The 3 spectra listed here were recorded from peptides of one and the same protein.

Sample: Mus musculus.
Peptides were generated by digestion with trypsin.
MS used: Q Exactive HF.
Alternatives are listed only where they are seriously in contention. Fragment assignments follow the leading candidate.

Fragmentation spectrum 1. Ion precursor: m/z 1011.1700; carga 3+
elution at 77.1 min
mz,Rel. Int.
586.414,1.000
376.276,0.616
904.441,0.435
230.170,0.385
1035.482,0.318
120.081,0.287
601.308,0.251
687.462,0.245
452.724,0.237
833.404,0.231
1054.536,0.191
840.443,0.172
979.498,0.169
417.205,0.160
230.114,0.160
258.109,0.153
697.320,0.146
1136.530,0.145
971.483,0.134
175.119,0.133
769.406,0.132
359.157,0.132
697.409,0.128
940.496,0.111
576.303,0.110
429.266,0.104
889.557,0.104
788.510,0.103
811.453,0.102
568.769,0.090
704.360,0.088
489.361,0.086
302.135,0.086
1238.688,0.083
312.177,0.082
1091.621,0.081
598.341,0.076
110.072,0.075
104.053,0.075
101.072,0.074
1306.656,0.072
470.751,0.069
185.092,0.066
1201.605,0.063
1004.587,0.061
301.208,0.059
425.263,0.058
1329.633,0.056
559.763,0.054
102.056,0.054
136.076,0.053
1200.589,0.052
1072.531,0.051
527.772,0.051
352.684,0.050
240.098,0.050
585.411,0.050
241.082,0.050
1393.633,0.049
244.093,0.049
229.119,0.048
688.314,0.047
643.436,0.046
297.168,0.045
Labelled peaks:
101.072: imm(Q)
102.056: imm(E)
104.053: imm(M)
120.081: imm(F)
229.119: internal EV
230.114: internal TQ
230.170: cleaved tag
240.098: internal QE-H2O
258.109: internal QE
301.208: b1
302.135: internal VSD
359.157: internal TQE
376.276: y1
429.266: b2
489.361: y2
576.303: b3
586.414: y3
687.462: y4
704.360: b4
769.406: b5-CH4SO
788.510: y5
833.404: b5
840.443: b6-CH4SO
889.557: y6
904.441: b6
971.483: b7-CH4SO
1004.587: y7
1035.482: b7
1072.531: b8-CH4SO
1091.621: y8
1136.530: b8
1200.589: b9-CH4SO
1238.688: y9
1329.633: b10-CH4SO
1393.633: b10
Candidate: (tmt)-AQM(ox)QEAMTQEVSDVFSDTTTPIK(tmt)
Confidence: 0.90

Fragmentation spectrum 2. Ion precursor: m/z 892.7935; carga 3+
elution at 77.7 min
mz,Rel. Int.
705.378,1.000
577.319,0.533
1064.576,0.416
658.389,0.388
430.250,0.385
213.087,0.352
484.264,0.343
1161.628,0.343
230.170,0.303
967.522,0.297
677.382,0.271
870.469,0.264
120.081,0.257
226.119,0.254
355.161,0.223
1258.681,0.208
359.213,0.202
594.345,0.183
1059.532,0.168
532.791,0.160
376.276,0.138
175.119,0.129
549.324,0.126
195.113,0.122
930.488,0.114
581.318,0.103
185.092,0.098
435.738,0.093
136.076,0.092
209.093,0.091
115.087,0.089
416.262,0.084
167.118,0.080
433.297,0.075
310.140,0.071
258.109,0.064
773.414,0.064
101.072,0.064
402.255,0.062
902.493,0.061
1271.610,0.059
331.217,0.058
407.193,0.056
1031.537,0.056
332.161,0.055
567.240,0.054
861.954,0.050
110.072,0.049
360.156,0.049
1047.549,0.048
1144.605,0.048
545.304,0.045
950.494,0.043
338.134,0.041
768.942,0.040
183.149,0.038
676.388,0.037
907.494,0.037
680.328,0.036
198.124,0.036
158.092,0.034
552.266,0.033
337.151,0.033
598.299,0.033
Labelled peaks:
101.072: imm(Q)
120.081: imm(F)
158.092: y1-NH3
167.118: internal PP-CO
175.119: y1
185.092: internal PD-CO
195.113: internal PP
198.124: internal QP-CO
213.087: internal PD
226.119: internal QP
230.170: cleaved tag
258.109: internal QE
310.140: internal PPD
331.217: a1
337.151: internal PQE-H2O
355.161: internal PQE
359.213: b1
360.156: internal PDF
402.255: a2
407.193: internal PPPD
416.262: y3
430.250: b2
435.738: y7^2
484.264: y8^2
532.791: y9^2
545.304: y4
549.324: a3
552.266: internal PPDLE
567.240: internal PQEPD
577.319: b3
581.318: y10^2
658.389: y5
677.382: a4
680.328: internal PPDLEQ
705.378: b4
773.414: y6
870.469: y7
902.493: a6
930.488: b6
950.494: y8-NH3
967.522: y8
1031.537: a7
1047.549: y9-NH3
1059.532: b7
1064.576: y9
1144.605: y10-NH3
1161.628: y10
1258.681: y11
1271.610: b9
Candidate: (tmt)-EAFQPQEPDFPPPPPDLEQLR
Confidence: 0.99

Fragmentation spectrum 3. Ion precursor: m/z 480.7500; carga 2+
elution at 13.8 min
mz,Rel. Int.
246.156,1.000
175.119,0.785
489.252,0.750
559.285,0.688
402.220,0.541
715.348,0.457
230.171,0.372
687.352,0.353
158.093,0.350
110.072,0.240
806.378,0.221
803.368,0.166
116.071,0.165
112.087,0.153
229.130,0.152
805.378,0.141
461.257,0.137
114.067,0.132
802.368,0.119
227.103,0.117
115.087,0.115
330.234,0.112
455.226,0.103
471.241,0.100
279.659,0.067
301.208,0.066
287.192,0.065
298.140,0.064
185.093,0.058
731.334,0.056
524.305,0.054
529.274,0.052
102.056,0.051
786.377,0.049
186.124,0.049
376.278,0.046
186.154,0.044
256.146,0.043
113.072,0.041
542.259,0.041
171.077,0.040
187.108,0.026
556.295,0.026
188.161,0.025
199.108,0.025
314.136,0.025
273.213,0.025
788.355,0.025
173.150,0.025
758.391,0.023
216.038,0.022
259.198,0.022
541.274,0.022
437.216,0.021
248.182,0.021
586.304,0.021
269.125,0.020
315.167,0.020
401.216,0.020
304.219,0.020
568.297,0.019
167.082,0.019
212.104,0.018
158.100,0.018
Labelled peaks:
102.056: imm(E)
112.087: imm(R-NH3)
158.093: y1-NH3
167.082: internal SP-H2O
175.119: y1
185.093: internal SP
199.108: internal PE-CO
227.103: internal PE
229.130: y2-NH3
230.171: cleaved tag
246.156: y2
259.198: a1
287.192: b1
298.140: internal PEA
314.136: internal SPE
402.220: b2
455.226: y4-NH3
461.257: a3
471.241: b3-H2O
489.252: b3
541.274: y5-H2O
542.259: y5-NH3
559.285: y5
568.297: b4-H2O
586.304: b4
687.352: a5
715.348: b5
Candidate: (tmt)-GDSPEAR
Confidence: 0.90

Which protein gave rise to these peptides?
Vinculin (Vcl, Q64727).

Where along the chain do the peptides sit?
GDSPEAR (454-460), AQMQEAMTQEVSDVFSDTTTPIK (585-607), EAFQPQEPDFPPPPPDLEQLR (833-853).

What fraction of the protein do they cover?
5%, that is 51 of 1066 residues.